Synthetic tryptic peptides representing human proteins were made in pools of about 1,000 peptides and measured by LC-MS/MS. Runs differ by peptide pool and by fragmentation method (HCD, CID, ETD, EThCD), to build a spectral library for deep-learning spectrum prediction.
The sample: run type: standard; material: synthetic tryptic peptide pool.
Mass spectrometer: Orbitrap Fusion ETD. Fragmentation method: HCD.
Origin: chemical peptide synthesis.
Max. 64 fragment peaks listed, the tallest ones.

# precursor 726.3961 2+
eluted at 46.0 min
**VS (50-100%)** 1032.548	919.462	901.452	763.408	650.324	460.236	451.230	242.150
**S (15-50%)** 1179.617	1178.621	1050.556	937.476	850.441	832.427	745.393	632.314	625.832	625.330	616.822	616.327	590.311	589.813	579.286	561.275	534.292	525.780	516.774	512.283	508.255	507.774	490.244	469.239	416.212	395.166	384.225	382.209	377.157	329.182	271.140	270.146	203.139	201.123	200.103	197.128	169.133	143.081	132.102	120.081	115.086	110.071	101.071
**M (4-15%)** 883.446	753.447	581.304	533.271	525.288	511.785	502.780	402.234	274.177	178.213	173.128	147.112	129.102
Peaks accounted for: 763.408 b(7)+, 919.462 b(9)-H2O+, 650.324 b(6)+, 242.150 int LQ, 1032.548 b(10)-H2O+, 460.236 b(9)-H2O++, 625.832 b(12)++ iso1, 516.774 b(10)-H2O++, 508.255 b(4)+, 937.476 b(9)+, 850.441 b(8)+, 579.286 b(5)+, 101.071 Imm-Q, 203.139 y(2)+, 143.081 int AA, 625.330 b(12)++, 590.311 b(11)++ iso1, 589.813 b(11)++, 832.427 b(8)-H2O+, 395.166 b(3)+, 200.103 int QA, 132.102 y(1)+, 469.239 b(9)++, 201.123 int LS, 616.822 b(12)-NH3++, 632.314 b(6)-H2O+, 616.327 b(12)-H2O++, 1050.556 b(10)+, 416.212 int SSLQ, 329.182 int SLQ, 384.225 y(4)-H2O+, 1179.617 b(11)+ iso1, 525.780 b(10)++, 110.071 Imm-H, 382.209 b(7)++, 561.275 b(5)-H2O+, 271.140 int QAA, 745.393 b(7)-H2O+, 115.086 int AA-CO, 1178.621 b(11)+, 377.157 b(3)-H2O+, 490.244 b(4)-H2O+, 581.304 b(11)-NH3++, 274.177 y(3)+, 173.128 int LS-CO, 402.234 y(4)+
Top candidate: EQHLAALSSLQAAL
Posterior probability: 99%
Elemental formula: C63H106N18O21
Monoisotopic mass: 1450.7780 Da
Error: -0.2 ppm
Matched intensity: 81%
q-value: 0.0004
Measured neutral mass: 1450.778 Da
Cleavage: one end was not made by the enzyme
Stretches of unproven order: E1-H3